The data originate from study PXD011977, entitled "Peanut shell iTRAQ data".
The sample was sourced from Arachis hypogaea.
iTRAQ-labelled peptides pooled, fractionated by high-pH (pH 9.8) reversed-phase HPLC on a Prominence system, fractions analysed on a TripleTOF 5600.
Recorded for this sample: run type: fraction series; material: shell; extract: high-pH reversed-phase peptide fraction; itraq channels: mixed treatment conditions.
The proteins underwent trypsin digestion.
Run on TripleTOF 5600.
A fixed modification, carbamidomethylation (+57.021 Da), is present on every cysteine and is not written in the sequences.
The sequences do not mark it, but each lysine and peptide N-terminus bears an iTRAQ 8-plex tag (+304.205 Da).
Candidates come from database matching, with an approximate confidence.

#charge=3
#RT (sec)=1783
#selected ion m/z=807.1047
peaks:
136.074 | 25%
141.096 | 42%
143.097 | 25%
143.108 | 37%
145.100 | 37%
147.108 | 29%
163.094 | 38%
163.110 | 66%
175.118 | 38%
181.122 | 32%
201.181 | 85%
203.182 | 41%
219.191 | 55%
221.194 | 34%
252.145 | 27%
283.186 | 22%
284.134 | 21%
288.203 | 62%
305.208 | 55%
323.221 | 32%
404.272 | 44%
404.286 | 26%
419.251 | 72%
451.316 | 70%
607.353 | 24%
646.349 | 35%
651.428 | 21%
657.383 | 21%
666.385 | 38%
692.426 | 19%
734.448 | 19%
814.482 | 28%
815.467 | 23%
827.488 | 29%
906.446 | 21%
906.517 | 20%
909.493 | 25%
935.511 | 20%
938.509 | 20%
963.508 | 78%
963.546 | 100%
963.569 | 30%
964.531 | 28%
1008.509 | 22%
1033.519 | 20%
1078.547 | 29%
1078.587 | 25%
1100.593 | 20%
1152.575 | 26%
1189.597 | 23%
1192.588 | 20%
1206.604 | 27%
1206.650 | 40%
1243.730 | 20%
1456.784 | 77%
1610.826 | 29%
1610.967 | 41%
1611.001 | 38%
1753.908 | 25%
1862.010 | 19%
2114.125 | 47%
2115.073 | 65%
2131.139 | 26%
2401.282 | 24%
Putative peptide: VFDKDQN(+0.98)GFISAAELR, 99%
Modified residues: deamidation on N7; Molecular formula: C94[13C]14H171N27[15N]2O33; Precursor mass error: -3.4 ppm; Intensity explained: 28%; Bond coverage: 9 of 15; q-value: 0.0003
Ion assignments:
  963.508 y9
  1456.784 b7
  2115.073 b14-NH3
  288.203 y2
  2114.125 b14-H2O
  175.118 y1
  666.385 b3
  646.349 y6
  1078.547 y10
  1206.604 y11
  404.286 b1
  1753.908 y13
  607.353 b5(2+)
  1189.597 y11-NH3
  1008.509 y15(2+)
  906.517 y8